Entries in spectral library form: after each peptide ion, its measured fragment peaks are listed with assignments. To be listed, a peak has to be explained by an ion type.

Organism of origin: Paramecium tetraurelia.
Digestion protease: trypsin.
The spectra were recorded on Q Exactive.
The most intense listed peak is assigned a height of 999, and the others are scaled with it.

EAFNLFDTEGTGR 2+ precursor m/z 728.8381
102.056=29 <a1>
120.082=515 <imm. F>
173.093=116 <a2>
175.120=38 <y1>
183.077=44 <b2-H2O>
228.135=127 <internal NL>
232.142=26 <y2>
333.155=29 <internal AFN>
348.155=30 <b3>
375.202=44 <internal FNL>
390.211=183 <y4>
444.185=60 <b4-H2O>
445.169=27 <b4-NH3>
519.252=54 <y5>
557.266=52 <b5-H2O>
558.249=27 <b5-NH3>
620.300=422 <y6>
735.325=569 <y7>
864.390=46 <y8-H2O>
882.397=999 <y8>
995.485=286 <y9>
1092.492=40 <y10-NH3>
1109.526=278 <y10>
How sure: near certain, 99%

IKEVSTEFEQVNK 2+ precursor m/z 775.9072
129.103=999 <y1-H2O>
147.113=85 <y1>
242.186=159 <b2>
244.127=45 <y2-NH3>
261.154=138 <y2>
353.219=37 <b3-H2O>
357.211=50 <internal KEV>
360.221=63 <y3>
371.229=172 <b3>
385.208=119 <b7-H2O++>
405.176=46 <internal FEQ>
488.283=67 <y4>
617.327=53 <y5>
710.354=26 <y12-H2O++>
719.363=161 <y12++>
764.394=93 <y6>
893.435=62 <y7>
994.487=101 <y8>
1081.517=312 <y9>
1180.584=186 <y10>
1191.588=34 <b10>
1291.622=68 <y11-H2O>
1309.626=293 <y11>
How sure: near certain, 99%

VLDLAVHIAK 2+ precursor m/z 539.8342
110.072=165 <imm. H>
129.102=110 <y1-H2O>
147.113=120 <y1>
185.165=999 <a2>
201.124=127 <y2-NH3>
213.160=297 <b2>
218.151=80 <y2>
308.172=137 <internal AVH>
328.187=327 <b3>
331.234=97 <y3>
350.220=51 <internal VHI>
399.224=62 <internal DLAV>
421.256=192 <internal LAVH>
468.294=349 <y4>
490.300=74 <y9++>
512.308=47 <b5>
567.362=209 <y5>
621.373=98 <y6-NH3>
638.399=346 <y6>
751.481=294 <y7>
866.510=973 <y8>
979.597=199 <y9>
How sure: near certain, 99%